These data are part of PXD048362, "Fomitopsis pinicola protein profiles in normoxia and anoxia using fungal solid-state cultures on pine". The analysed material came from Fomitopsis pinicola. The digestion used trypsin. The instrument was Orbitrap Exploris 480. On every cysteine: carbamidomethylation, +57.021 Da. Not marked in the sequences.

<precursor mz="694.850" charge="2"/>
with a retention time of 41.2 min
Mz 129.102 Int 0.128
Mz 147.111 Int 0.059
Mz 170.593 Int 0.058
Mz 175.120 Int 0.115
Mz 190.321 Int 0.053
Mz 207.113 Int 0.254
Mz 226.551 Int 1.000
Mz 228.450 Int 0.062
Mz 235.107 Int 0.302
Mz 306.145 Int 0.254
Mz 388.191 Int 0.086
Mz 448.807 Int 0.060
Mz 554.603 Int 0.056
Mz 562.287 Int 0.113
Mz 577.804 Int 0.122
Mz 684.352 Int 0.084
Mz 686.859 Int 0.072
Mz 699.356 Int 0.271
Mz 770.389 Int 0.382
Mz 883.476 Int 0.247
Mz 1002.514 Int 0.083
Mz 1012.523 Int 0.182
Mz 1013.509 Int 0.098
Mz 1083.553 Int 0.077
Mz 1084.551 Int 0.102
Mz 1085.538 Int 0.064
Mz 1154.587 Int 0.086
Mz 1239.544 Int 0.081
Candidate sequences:
#1 SFAAEIAHNVSSR (confidence 99%)
Mods: none; Theoretical neutral mass: 1387.6844 Da; Bonds covered: 8 of 12; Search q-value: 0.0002
Peak annotations: 175.120 -> y1, 207.113 -> a2, 235.107 -> b2, 306.145 -> b3, 562.287 -> y5, 577.804 -> y11(2+), 699.356 -> y6, 770.389 -> y7, 883.476 -> y8, 1012.523 -> y9, 1083.553 -> y10, 1084.551 -> y10+i, 1154.587 -> y11